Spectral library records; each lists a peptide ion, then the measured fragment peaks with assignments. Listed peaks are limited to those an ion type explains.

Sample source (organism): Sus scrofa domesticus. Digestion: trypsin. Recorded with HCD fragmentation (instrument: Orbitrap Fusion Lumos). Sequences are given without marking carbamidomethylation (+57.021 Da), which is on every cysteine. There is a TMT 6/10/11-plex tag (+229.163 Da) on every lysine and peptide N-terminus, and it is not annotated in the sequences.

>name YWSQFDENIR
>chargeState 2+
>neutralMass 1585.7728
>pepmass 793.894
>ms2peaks
1056.497|56 "b6"
666.345|80 "b3"
579.313|88 "b2"
531.288|262 "y4"
402.246|111 "y3"
393.233|226 "b1"
385.219|64 "y3-NH3"
365.238|140 "a1"
288.203|60 "y2"
271.176|58 "y2-NH3"
245.076|48 "int DE"
244.092|49 "int EN"
230.170|999 "whole tag"
216.097|69 "int SQ"
175.119|366 "y1"
159.091|108 "imm. W"
158.092|99 "y1-NH3"
136.075|78 "imm. Y"
120.081|83 "imm. F"
ID confidence: 0.99